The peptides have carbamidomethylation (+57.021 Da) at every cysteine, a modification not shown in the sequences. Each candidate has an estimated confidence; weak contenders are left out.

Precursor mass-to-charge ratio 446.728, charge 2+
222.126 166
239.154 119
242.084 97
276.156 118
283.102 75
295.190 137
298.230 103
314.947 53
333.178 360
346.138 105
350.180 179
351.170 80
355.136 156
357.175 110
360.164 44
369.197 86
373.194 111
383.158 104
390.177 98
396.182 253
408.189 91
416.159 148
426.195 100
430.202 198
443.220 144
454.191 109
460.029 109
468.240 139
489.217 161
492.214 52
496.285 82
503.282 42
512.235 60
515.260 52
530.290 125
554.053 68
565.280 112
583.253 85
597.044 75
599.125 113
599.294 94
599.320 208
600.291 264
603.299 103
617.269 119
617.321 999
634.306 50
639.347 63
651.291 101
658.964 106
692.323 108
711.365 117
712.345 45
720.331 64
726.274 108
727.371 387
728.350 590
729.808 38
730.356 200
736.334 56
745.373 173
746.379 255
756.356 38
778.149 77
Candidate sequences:
1. FQNGIGEK	confident
Modifications: none
Matched intensity: 40%
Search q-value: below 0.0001
Protein match: Peroxisomal carnitine O-octanoyltransferase (CROT, O19094)
Ion assignments: {"y6": 617.32, "b7-H2O": 728.35, "y7-H2O": 727.37, "y3": 333.18, "y6-NH3": 600.29, "y6-H2O": 599.32, "y7": 745.37, "y2": 276.16, "y7²⁺": 373.19, "internal-GIGE": 357.18, "b3": 390.18, "b6-H2O": 599.29, "y5": 503.28}

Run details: This one is from Bos taurus. Experimental condition: strain: Holstein (donor dams); material: pooled embryos; setting: developed in vivo; time: 8-12 cell stage. Proteins were proteolysed with trypsin. MS/MS acquired on timsTOF Pro.